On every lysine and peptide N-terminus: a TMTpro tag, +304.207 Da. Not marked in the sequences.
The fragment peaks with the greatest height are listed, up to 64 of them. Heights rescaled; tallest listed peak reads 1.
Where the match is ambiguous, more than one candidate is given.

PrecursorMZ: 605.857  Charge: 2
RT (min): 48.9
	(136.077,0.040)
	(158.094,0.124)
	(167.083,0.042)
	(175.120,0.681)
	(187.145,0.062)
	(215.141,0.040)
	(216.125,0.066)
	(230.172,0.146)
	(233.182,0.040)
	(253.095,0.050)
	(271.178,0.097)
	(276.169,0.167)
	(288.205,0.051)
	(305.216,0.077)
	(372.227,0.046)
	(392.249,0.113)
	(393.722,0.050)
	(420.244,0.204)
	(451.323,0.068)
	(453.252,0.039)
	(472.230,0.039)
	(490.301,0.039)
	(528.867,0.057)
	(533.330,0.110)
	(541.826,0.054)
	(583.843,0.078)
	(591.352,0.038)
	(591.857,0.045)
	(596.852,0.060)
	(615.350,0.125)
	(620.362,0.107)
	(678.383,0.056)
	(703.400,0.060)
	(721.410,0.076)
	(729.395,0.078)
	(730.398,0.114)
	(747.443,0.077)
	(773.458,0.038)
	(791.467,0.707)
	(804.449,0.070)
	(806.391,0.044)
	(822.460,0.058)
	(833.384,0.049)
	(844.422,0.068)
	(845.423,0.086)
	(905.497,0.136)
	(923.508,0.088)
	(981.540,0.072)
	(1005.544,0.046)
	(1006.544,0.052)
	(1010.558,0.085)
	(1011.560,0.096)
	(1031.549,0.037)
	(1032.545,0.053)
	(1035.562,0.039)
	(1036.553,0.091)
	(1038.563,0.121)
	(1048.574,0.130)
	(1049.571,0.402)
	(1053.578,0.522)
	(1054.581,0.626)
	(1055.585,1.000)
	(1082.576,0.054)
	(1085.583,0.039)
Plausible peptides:
1) DISTTTIR [99%]
Mods: only the fixed ones; Chemical formula: C45[13C]7H92N12[15N]2O18; Theoretical neutral mass: 1209.6890 Da; Explained intensity: 37%; Cleavages seen: 7 of 7; Measured neutral mass: 1209.699 Da; Order taken from the database: none
Ions assigned: 158.09 y1-NH3, 175.12 y1, 271.18 y2-NH3, 288.21 y2, 305.22 tag ion, 372.23 y3-NH3, 392.25 a1, 420.24 b1, 490.30 y4, 533.33 b2, 591.35 y5, 596.85 precursor-H2O++, 620.36 b3, 678.38 y6, 703.40 b4-H2O, 721.41 b4, 773.46 y7-H2O, 791.47 y7, 804.45 b5-H2O, 822.46 b5, 905.50 b6-H2O, 923.51 b6

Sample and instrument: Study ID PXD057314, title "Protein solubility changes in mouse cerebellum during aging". The sample is from Mus musculus. Experimental condition: run type: fraction series; material: cerebellum; fraction: 54. The digest was prepared with trypsin. Instrument = Orbitrap Exploris 480; fragmentation = HCD.